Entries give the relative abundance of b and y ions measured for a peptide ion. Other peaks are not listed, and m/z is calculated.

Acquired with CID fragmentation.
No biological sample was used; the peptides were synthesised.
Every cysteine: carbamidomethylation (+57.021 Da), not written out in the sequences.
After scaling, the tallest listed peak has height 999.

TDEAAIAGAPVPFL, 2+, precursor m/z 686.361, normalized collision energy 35
(217.082,20) <b2>
(279.170,20) <y2>
(376.223,280) <y3>
(417.162,10) <b4>
(488.199,70) <b5>
(572.344,180) <y5>
(601.283,699) <b6>
(643.381,80) <y6>
(672.320,190) <b7>
(700.403,170) <y7>
(729.341,60) <b8>
(771.440,999) <y8>
(800.378,190) <b9>
(884.524,100) <y9>
(955.561,20) <y10>
(996.500,390) <b11>
(1240.621,10) <b13>

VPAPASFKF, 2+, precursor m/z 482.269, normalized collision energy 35
(166.086,40) <y1>
(197.128,100) <b2>
(268.166,100) <b3>
(294.181,20) <y2>
(348.689,140) <y6++>
(384.208,90) <y7++>
(399.729,30) <b8++>
(432.734,999) <y8++>
(436.255,10) <b5>
(441.250,10) <y3>
(528.282,20) <y4>
(599.319,30) <y5>
(670.356,90) <b7>
(696.372,410) <y6>
(767.409,220) <y7>
(798.451,80) <b8>
(864.461,80) <y8>

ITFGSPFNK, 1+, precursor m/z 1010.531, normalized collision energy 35
(408.224,40) <y3>
(505.277,999) <y4>
(506.261,50) <b5>
(592.309,120) <y5>
(603.314,20) <b6>
(649.330,280) <y6>
(750.382,70) <b7>
(796.399,539) <y7>
(864.425,130) <b8>
(897.446,140) <y8>

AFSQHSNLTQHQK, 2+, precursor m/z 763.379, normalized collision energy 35
(219.113,30) <b2>
(377.714,50) <y6++>
(386.672,40) <b7++>
(412.230,130) <y3>
(540.289,60) <y4>
(546.781,200) <y9++>
(571.262,150) <b5>
(610.810,50) <y10++>
(626.297,250) <b11++>
(641.337,190) <y5>
(654.326,539) <y11++>
(658.294,190) <b6>
(690.326,639) <b12++>
(727.860,60) <y12++>
(754.421,999) <y6>
(772.337,40) <b7>
(868.464,180) <y7>
(885.421,50) <b8>
(955.496,400) <y8>
(986.469,80) <b9>
(1092.554,260) <y9>
(1114.528,290) <b10>
(1220.613,40) <y10>
(1251.587,130) <b11>

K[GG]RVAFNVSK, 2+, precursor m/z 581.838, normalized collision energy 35
(234.145,410) <y2>
(285.180,10) <b4++>
(333.213,120) <y3>
(358.714,30) <b5++>
(399.246,90) <b2>
(415.735,569) <b6++>
(447.256,80) <y4>
(460.769,20) <y8++>
(465.269,270) <b7++>
(498.315,60) <b3>
(508.785,210) <b8++>
(569.352,130) <b4>
(594.325,50) <y5>
(665.362,40) <y6>
(716.420,270) <b5>
(764.430,70) <y7>
(830.463,420) <b6>
(920.531,30) <y8>
(929.532,999) <b7>
(1016.564,420) <b8>

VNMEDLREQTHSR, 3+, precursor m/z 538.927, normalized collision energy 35
(175.119,10) <y1>
(214.119,100) <b2>
(345.159,20) <b3>
(399.210,30) <y3>
(429.711,30) <b7++>
(457.234,70) <y7++>
(474.202,20) <b4>
(494.232,30) <b8++>
(500.258,60) <y4>
(513.776,270) <y8++>
(571.289,130) <y9++>
(589.229,30) <b5>
(628.316,20) <y5>
(635.810,340) <y10++>
(701.331,999) <y11++>
(702.313,120) <b6>
(757.359,10) <y6>
(758.352,380) <y12++>

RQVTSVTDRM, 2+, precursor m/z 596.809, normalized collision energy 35
(285.167,20) <b2>
(306.159,519) <y2>
(384.235,40) <b3>
(386.719,20) <b7++>
(421.186,20) <y3>
(444.233,30) <b8++>
(485.283,50) <b4>
(518.758,10) <y9++>
(522.234,330) <y4>
(572.315,70) <b5>
(621.302,20) <y5>
(671.383,200) <b6>
(708.334,40) <y6>
(772.431,110) <b7>
(809.382,90) <y7>
(887.458,999) <b8>
(908.451,110) <y8>
(1036.509,210) <y9>

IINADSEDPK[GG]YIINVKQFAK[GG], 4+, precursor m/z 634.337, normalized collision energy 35
(227.175,30) <b2>
(261.156,30) <y1>
(332.193,10) <y2>
(527.282,10) <b5>
(559.654,160) <y12+++>
(597.997,30) <y13+++>
(670.021,80) <y15+++>
(732.043,130) <y17+++>
(735.415,20) <y5>
(758.730,20) <b19+++>
(770.057,999) <y18+++>
(807.752,70) <y19+++>
(838.978,20) <y12++>
(858.384,30) <b8>
(896.491,20) <y13++>
(948.526,10) <y7>
(1004.529,10) <y15++>
(1062.042,60) <y16++>